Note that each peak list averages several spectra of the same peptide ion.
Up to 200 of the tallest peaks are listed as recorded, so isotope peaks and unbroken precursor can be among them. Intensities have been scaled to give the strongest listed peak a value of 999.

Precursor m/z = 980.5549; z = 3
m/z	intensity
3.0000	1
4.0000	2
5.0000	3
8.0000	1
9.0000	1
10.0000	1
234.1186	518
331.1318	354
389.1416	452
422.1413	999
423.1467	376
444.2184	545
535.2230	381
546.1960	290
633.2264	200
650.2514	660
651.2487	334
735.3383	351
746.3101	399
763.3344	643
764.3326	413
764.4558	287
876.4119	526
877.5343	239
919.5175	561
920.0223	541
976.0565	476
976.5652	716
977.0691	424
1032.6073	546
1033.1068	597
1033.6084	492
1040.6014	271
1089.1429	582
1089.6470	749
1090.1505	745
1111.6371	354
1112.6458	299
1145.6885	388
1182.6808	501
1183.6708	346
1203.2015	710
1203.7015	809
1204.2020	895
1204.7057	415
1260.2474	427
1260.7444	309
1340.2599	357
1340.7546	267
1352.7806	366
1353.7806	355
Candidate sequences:
* NFC(+57.02)IDIILLC(+57.02)VILGIAAYLYNVLKK - 99%
Mods: carbamidomethylation on C3 and carbamidomethylation on C10
Formula: C139H227N31O34S2
Calculated monoisotopic mass: 2938.6428 Da
Matched intensity: 88%
Bonds covered: 13 of 24
Fragment annotation:
  764.4558 y(6)
  877.5343 y(7) +L
  1040.6014 y(8) +Y
  1111.6371 y(9) +A
  1182.6808 y(10) +A
  1352.7806 y(12) +GI
  919.5175 y(16)++
  976.0565 y(17)++ +L
  1032.6073 y(18)++ +L
  1089.1429 y(19)++ +I
  1145.6885 y(20)++ +I
  1203.2015 y(21)++ +D
  422.1413 b(3) +NFC(+57.02)
  535.2230 b(4) +I
  650.2514 b(5) +D
  763.3344 b(6) +I
  876.4119 b(7) +I
  633.2264 b(5)-NH3
  746.3101 b(6)-NH3
  234.1186 a(2)
  735.3383 a(6)
  389.1416 internal C(+57.02)ID
  423.1467 b(3) isotope
  651.2487 b(5) isotope
  764.3326 b(6) isotope
  920.0223 y(16)++ isotope
  976.5652 y(17)++ isotope
  977.0691 y(17)++ 2nd isotope
  1033.1068 y(18)++ isotope
  1033.6084 y(18)++ 2nd isotope
  1089.6470 y(19)++ isotope
  1090.1505 y(19)++ 2nd isotope
  1112.6458 y(9) isotope
  1183.6708 y(10) isotope
  1203.7015 y(21)++ isotope
  1204.2020 y(21)++ 2nd isotope
  1204.7057 y(21)++ 3rd isotope
  1353.7806 y(12) isotope

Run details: The sample under study is from Zea mays. Fragmentation by CID.